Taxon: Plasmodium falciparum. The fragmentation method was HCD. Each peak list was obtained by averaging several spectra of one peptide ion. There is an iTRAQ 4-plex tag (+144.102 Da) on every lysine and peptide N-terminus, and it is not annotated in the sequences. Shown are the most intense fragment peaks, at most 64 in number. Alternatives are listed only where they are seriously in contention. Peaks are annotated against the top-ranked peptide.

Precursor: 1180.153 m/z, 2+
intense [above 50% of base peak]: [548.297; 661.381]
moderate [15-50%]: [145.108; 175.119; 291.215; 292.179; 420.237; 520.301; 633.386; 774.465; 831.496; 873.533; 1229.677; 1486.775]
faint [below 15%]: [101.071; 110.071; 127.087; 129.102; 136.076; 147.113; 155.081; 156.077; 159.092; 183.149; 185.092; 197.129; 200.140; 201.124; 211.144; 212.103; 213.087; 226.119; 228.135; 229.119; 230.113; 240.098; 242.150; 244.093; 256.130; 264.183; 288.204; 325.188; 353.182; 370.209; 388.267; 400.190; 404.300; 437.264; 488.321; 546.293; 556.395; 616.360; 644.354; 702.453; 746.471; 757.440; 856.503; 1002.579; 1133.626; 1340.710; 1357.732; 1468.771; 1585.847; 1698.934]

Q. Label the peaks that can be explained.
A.
  101.071 immonium Q
  145.108 whole tag
  175.119 y1+
  185.092 internal PS
  201.124 internal IS
  226.119 internal QP
  229.119 internal VE
  242.150 internal QI
  264.183 a1+
  288.204 y2+
  292.179 b1+
  370.209 internal QQI
  420.237 b2+
  488.321 y4+
  520.301 a3+
  548.297 b3+
  633.386 a4+
  644.354 b4-NH3+
  661.381 b4+
  702.453 y6+
  746.471 a5+
  757.440 b5-NH3+
  774.465 b5+
  831.496 y7+
  856.503 b6-NH3+
  873.533 b6+
  1002.579 b7+
  1229.677 y11+
  1340.710 y12-NH3+
  1357.732 y12+
  1468.771 y13-H2O+
  1486.775 y13+
  1585.847 y14+
  1698.934 y15+

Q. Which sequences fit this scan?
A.
  FQQILVEQPSVDETISILR | 99%

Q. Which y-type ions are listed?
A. y1, y2, y4, y6, y7, y11, y12, y13, y14 and y15.